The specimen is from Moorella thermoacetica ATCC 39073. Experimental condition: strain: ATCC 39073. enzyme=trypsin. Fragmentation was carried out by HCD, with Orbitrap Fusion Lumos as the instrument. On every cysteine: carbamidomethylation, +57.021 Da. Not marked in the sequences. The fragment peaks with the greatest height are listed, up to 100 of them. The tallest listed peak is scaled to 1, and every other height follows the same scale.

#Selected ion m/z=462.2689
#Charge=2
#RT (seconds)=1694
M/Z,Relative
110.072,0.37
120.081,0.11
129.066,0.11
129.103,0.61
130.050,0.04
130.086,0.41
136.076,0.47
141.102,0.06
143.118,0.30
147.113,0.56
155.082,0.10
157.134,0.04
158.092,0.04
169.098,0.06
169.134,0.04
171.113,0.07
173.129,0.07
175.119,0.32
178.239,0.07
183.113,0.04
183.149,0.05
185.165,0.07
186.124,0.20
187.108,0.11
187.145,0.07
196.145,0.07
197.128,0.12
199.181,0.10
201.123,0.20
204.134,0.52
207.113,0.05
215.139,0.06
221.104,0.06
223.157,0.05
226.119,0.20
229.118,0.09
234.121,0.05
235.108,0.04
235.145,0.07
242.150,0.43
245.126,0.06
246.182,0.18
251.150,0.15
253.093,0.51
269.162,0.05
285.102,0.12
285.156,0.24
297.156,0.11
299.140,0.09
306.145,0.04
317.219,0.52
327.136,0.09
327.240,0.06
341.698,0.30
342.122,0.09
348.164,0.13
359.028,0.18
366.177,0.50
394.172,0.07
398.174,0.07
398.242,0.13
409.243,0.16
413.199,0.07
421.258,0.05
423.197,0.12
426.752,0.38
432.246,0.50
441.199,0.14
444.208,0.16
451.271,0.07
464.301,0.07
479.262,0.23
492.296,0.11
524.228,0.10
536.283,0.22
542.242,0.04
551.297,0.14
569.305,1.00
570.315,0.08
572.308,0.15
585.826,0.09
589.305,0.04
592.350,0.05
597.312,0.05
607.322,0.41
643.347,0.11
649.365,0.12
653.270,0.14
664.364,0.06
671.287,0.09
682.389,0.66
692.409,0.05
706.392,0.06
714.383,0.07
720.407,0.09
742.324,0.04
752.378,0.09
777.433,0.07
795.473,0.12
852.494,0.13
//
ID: AGLLHDIGK, 50%; else AGLLHDLGK, 50%
The I/L forms fit the peaks equally well.
Observed mass: 922.523 Da
Identified fragments, assuming the first: 147.113 y1; 204.134 y2; 317.219 y3; 432.246 y4; 569.305 y5; 285.156 y5^2; 682.389 y6; 341.698 y6^2; 795.473 y7; 398.242 y7^2; 852.494 y8; 426.752 y8^2; 129.066 b2; 242.150 b3; 492.296 b5; 607.322 b6; 720.407 b7; 777.433 b8; 129.103 y1-H2O; 130.086 y1-NH3; 186.124 y2-H2O; 187.108 y2-NH3; 551.297 y5-H2O; 589.305 b6-H2O; 464.301 a5; 692.409 a7; 143.118 int GL-CO; 171.113 int GL; 201.123 int DI-CO; 223.157 int LH-CO; 229.118 int DI; 251.150 int LH; 253.093 int HD; 366.177 int LHD; 421.258 int GLLH; 423.197 int HDIG; 479.262 int LLHD; 110.072 H immonium